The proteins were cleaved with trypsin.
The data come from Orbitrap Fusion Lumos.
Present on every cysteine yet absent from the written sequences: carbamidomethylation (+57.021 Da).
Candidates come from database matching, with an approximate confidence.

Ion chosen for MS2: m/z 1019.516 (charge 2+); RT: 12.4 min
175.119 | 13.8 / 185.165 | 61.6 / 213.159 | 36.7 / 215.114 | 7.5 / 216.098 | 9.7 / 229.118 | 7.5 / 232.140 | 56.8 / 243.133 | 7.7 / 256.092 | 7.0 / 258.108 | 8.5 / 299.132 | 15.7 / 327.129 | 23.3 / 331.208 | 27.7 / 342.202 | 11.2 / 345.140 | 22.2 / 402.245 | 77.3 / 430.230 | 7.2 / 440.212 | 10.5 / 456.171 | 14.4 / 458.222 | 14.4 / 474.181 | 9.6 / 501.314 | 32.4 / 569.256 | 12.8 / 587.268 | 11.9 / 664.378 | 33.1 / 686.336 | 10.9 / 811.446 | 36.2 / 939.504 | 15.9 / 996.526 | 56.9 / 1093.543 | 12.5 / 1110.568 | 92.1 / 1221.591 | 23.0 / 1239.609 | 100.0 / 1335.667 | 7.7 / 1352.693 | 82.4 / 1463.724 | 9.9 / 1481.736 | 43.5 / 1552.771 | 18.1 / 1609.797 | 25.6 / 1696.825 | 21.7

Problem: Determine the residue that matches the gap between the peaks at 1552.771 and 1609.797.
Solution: The distance between the peaks is 57.026, which fits the residue mass of glycine (G), 57.021.

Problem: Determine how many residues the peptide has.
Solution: 19 amino acid residues.

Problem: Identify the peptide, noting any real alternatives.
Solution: {"LVESGAELENGQFYVAVGR": "99%"}

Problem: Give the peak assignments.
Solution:
* 175.119 = y1
* 185.165 = a2
* 213.159 = b2
* 215.114 = y2-NH3
* 216.098 = internal SGA
* 229.118 = internal VE
* 232.140 = y2
* 243.133 = internal EL
* 258.108 = internal GAE
* 331.208 = y3
* 342.202 = b3
* 345.140 = internal ESGA
* 402.245 = y4
* 501.314 = y5
* 664.378 = y6
* 686.336 = b7
* 811.446 = y7
* 939.504 = y8
* 996.526 = y9
* 1093.543 = y10-NH3
* 1110.568 = y10
* 1221.591 = y11-H2O
* 1239.609 = y11
* 1335.667 = y12-NH3
* 1352.693 = y12
* 1463.724 = y13-H2O
* 1481.736 = y13
* 1552.771 = y14
* 1609.797 = y15
* 1696.825 = y16

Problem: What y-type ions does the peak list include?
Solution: y1, y2, y3, y4, y5, y6, y7, y8, y9, y10, y11, y12, y13, y14, y15 and y16.

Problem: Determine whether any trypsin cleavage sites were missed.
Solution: None present.

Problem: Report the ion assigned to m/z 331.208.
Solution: That peak, m/z 331.208, is y3: the last 3 residues (VGR), charge 1+.

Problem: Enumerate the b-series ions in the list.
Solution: b2, b3 and b7.